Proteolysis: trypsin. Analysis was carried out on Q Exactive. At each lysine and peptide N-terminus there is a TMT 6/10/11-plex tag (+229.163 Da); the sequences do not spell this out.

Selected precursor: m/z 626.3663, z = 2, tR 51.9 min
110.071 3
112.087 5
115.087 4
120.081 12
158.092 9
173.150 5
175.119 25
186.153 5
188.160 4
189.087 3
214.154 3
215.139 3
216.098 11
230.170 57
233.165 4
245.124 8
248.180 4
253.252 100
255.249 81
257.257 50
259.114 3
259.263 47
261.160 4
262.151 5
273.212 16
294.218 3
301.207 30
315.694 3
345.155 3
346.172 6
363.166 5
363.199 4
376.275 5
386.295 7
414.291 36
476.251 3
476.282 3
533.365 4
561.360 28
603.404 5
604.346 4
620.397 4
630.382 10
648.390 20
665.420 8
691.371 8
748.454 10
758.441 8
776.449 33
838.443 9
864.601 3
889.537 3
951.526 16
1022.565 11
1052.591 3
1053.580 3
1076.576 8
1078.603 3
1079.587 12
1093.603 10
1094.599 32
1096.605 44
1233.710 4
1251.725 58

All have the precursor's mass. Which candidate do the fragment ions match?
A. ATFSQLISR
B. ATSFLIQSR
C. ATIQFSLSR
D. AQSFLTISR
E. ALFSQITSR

Candidate E.

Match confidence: 0.99
Assigned peaks:
112.087: Imm-R-17
120.081: Imm-F
158.092: y1-17
175.119: y1
230.170: intact tag
245.124: y2-17
262.151: y2
273.212: a1
301.207: b1
345.155: internal FSQ-18
346.172: y3-17
363.166: internal FSQ
363.199: y3
386.295: a2
414.291: b2
476.251: internal LFSQ
476.282: y4
533.365: a3
561.360: b3
604.346: y5
620.397: a4
630.382: b4-18
648.390: b4
691.371: y6
748.454: a5
758.441: b5-18
776.449: b5
838.443: y7
889.537: b6
951.526: y8
1251.725: p